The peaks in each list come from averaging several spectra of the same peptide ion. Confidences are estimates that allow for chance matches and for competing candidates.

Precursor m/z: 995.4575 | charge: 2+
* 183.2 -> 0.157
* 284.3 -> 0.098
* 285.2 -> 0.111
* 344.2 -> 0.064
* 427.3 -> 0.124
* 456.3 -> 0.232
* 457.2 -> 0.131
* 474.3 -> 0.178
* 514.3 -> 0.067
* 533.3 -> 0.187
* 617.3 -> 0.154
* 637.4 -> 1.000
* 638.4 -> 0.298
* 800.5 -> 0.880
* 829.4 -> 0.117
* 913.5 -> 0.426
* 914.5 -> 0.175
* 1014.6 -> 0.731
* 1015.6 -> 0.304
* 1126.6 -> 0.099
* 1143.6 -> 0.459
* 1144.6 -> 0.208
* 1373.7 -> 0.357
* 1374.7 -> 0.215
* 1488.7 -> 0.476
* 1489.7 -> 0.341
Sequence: LDSWDETETLYSQFQK 0.90
Mods: none
Formula: C89H128N20O32
Share of listed intensity explained: 87%
Backbone bonds with an ion: 7 of 15
Residues whose order the peaks leave open: L1-W4, E6-T7, S12-K16
What each peak is: 474.3 -> a4, 533.3 -> y4-NH3, 617.3 -> b5, 637.4 -> y5, 638.4 -> y5 M+1, 800.5 -> y6, 829.4 -> b7-H2O, 913.5 -> y7, 914.5 -> y7 M+1, 1014.6 -> y8, 1015.6 -> y8 M+1, 1126.6 -> y9-NH3, 1143.6 -> y9, 1144.6 -> y9 M+1, 1373.7 -> y11, 1374.7 -> y11 M+1, 1488.7 -> y12, 1489.7 -> y12 M+1

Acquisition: The biological source of the sample is Zea mays. Fragmentation was carried out by HCD. MS2 resolution: low (0.5 m/z tolerance).